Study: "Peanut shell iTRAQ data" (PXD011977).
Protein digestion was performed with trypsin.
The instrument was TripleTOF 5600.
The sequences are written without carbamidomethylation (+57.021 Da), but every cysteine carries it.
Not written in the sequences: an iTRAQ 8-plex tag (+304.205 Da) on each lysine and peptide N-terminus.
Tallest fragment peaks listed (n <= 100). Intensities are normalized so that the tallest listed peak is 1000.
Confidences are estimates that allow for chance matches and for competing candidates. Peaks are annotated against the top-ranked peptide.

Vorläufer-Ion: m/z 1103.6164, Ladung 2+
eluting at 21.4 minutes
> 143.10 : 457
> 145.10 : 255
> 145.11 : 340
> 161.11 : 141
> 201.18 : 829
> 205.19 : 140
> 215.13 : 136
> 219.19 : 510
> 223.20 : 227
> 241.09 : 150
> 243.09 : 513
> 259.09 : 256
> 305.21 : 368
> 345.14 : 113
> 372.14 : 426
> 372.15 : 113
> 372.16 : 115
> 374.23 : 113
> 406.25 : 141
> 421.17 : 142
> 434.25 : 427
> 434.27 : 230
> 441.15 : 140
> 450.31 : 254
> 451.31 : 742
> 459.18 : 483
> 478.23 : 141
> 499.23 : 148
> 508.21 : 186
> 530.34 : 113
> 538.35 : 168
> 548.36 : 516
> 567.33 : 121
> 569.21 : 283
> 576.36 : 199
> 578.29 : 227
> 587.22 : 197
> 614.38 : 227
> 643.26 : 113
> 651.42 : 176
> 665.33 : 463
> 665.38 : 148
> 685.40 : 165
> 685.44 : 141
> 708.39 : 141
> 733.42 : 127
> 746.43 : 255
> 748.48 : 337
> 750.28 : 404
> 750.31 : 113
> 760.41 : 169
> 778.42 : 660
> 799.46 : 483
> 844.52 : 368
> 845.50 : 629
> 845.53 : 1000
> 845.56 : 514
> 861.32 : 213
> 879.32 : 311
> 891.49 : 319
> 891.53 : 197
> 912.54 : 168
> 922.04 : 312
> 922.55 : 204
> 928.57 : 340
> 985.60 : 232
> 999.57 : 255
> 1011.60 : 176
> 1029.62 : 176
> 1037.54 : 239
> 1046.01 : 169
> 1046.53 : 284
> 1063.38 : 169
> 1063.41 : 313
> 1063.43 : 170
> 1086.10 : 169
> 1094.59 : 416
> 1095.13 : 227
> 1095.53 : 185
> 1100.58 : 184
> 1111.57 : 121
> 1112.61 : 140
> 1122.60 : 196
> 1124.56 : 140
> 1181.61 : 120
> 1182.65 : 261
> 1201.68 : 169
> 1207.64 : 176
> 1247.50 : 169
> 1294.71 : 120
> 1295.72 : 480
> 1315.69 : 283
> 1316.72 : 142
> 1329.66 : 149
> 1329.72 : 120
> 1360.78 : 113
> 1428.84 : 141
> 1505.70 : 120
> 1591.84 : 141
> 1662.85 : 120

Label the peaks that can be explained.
[(451.31, "y1"), (778.42, "b5"), (799.46, "y4"), (665.33, "b4"), (434.25, "b1"), (1094.59, "prec-H2O++"), (305.21, "cleaved tag"), (891.49, "b6"), (1315.69, "y9"), (999.57, "y6"), (578.29, "b3"), (614.38, "y2"), (1207.64, "b9"), (760.41, "b5-H2O"), (1201.68, "y8"), (912.54, "y5"), (685.40, "y3"), (406.25, "a1")]

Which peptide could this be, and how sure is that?
EGSSIINTTSINAYK - near certain